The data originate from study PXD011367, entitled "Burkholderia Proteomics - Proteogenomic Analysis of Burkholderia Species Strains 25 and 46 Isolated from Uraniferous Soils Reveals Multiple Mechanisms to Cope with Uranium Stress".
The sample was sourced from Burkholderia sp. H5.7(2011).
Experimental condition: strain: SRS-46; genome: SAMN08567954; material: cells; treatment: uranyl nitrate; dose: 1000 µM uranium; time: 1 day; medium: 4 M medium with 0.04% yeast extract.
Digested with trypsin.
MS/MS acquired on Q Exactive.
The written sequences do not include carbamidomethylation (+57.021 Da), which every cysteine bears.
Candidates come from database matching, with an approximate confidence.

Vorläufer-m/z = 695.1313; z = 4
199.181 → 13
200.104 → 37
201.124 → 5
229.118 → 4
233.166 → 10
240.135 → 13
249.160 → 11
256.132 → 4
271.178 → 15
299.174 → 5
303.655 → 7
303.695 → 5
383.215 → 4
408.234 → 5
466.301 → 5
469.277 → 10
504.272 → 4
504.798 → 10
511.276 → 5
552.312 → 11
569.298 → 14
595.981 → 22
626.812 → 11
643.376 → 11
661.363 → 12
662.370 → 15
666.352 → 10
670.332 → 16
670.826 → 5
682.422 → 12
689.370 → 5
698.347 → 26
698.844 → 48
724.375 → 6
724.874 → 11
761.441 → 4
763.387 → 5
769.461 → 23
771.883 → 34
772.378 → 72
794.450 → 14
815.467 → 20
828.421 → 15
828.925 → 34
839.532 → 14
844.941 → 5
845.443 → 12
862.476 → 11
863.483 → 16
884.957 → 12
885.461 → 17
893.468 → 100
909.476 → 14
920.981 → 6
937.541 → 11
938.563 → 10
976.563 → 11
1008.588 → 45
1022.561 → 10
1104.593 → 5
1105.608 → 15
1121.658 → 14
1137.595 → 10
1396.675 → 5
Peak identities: {"552.312": "y4", "666.352": "y5", "794.450": "y6", "909.476": "y7", "1022.561": "y8", "1137.595": "y9", "569.298": "y9++", "626.812": "y10++", "670.332": "y11++", "1396.675": "y12", "698.844": "y12++", "772.378": "y13++", "828.925": "y14++", "885.461": "y15++", "920.981": "y16++", "682.422": "b8", "769.461": "b9", "937.541": "b11", "469.277": "b11++", "1008.588": "b12", "504.798": "b12++", "1121.658": "b13", "271.178": "y2-NH3", "1104.593": "b23-H2O++", "200.104": "internal AGA", "201.124": "internal DL-CO", "229.118": "internal DL", "240.135": "internal PAA", "256.132": "internal ASP", "299.174": "internal GALG", "466.301": "internal PAAIL"}
Candidate: KLAGALGASPAAILFGSN[Deamidated]DLDKNYTLR
How sure: 98%
Mods: deamidation on N18
Elemental formula: C124H201N33O39
Error: +7.2 ppm
Matched intensity: 53%
Backbone bonds with an ion: 15 of 26
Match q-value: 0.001
Source protein: Outer-membrane lipoprotein carrier protein (lolA, A0AA40REZ4)
Residues: 125-151
Measured neutral mass: 2776.496 Da
Order not shown by the fragments: K1-A8, P10-A11, Y24-R27